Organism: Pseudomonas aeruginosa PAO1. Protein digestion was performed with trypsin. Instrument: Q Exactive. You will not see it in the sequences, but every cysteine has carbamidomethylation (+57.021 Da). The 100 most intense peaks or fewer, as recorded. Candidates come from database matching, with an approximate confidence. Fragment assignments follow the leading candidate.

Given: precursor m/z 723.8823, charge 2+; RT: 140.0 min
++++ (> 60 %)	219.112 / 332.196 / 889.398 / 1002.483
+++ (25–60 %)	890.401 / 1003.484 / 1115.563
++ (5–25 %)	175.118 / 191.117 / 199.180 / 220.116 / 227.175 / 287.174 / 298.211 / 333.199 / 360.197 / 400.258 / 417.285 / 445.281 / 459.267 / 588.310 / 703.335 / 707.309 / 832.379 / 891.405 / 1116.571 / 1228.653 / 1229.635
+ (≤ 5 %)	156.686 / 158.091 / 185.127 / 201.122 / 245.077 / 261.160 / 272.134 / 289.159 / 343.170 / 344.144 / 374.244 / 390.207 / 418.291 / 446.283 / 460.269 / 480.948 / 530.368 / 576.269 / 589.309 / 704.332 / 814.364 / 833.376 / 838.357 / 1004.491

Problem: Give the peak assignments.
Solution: 158.091 is y1-NH3, 175.118 is y1, 185.127 is internal AL, 191.117 is a2, 199.180 is internal LI-CO, 219.112 is b2, 220.116 is b2 iso1, 227.175 is internal LI, 245.077 is internal ED, 272.134 is y2-NH3, 289.159 is y2, 298.211 is internal ALI, 332.196 is b3, 333.199 is b3 iso1, 343.170 is y3-NH3, 344.144 is internal DEV, 360.197 is y3, 417.285 is a4, 418.291 is a4 iso1, 445.281 is b4, 446.283 is b4 iso1, 459.267 is y4, 460.269 is y4 iso1, 588.310 is y5, 589.309 is y5 iso1, 703.335 is y6, 704.332 is y6 iso1, 814.364 is y7-H2O, 832.379 is y7, 833.376 is y7 iso1, 889.398 is y8, 890.401 is y8 iso1, 891.405 is y8 iso2, 1002.483 is y9, 1003.484 is y9 iso1, 1004.491 is y9 iso2, 1115.563 is y10, 1116.571 is y10 iso1, 1228.653 is y11

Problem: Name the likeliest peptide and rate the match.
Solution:
- FALILGEDEVANR: confident, 99%